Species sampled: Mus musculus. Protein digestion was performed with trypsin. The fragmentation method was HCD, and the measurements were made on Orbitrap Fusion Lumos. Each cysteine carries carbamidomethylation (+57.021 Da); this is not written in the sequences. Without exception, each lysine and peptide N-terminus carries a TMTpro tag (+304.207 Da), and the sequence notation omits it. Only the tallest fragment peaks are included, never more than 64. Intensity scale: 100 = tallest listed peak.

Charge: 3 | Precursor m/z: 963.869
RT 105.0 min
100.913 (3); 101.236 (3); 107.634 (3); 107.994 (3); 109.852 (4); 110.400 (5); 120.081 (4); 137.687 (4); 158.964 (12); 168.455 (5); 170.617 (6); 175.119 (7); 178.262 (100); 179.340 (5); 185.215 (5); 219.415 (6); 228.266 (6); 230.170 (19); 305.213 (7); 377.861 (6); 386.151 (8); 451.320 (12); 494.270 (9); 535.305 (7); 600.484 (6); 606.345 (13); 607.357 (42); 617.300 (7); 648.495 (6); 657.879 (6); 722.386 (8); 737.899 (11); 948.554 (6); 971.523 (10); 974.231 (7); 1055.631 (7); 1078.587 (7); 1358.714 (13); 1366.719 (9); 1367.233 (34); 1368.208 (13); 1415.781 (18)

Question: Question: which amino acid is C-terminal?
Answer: That is arginine (R).

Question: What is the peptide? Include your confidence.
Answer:
1) TEAFKECPQLELLDLAFTR 90%

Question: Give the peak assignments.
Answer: 175.119 is y1, 494.270 is y4, 607.357 is y5, 722.386 is y6, 948.554 is y8, 1415.781 is y12, 535.305 is b2, 606.345 is b3, 657.879 is b6++, 737.899 is b7++, 971.523 is b11++, 386.151 is int. CPQ, 120.081 is F immonium, 305.213 is whole tag